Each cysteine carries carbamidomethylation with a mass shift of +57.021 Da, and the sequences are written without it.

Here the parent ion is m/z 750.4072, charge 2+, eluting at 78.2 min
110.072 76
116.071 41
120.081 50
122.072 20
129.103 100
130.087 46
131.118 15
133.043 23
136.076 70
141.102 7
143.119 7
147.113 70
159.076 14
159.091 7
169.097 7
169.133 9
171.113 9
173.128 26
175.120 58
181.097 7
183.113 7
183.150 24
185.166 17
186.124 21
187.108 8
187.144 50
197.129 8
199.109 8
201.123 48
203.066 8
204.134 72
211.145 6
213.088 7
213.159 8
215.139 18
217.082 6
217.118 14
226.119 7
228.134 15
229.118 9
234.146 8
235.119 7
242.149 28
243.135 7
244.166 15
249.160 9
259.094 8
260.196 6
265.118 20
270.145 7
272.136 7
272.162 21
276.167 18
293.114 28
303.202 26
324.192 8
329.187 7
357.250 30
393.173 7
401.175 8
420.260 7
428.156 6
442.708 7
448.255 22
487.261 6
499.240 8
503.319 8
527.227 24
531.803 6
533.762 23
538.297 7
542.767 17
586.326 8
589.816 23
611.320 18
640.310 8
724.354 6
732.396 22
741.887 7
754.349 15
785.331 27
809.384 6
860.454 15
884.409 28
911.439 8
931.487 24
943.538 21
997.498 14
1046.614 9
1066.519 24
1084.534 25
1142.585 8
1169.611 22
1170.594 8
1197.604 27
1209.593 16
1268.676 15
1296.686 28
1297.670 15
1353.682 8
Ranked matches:
#1 RDEPTGEVLSLVGK - almost certain, 99%
Modified residues: none | Precursor error: +0.5 ppm | Explained intensity: 34% | Backbone bonds with an ion: 9 of 13 | Source protein: U5 small nuclear ribonucleoprotein 200 kDa helicase (Snrnp200, Q6P4T2) | Measured neutral mass: 1498.800 Da | Order taken from the database: R1-D2, P4-E7
Fragment annotation:
147.113  y(1) +K
204.134  y(2) +G
303.202  y(3) +V
503.319  y(5) +SL
272.136  b(2) +RD
401.175  b(3) +E
785.331  b(7)
393.173  b(7)²⁺
884.409  b(8) +V
442.708  b(8)²⁺
997.498  b(9) +L
1084.534  b(10) +S
542.767  b(10)²⁺
1197.604  b(11) +L
1296.686  b(12) +V
1353.682  b(13) +G
129.103  y(1)-H2O
130.087  y(1)-NH3
186.124  y(2)-H2O
187.108  y(2)-NH3
1066.519  b(10)-H2O
533.762  b(10)-H2O²⁺
1169.611  a(11)
1268.676  a(12)
741.887  precursor-NH3²⁺

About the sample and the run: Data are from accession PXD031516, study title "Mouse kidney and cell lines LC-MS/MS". Source organism: Mus musculus. Conditions of this sample: genotype: wild type. The protease here was trypsin. Fragmentation was done with HCD.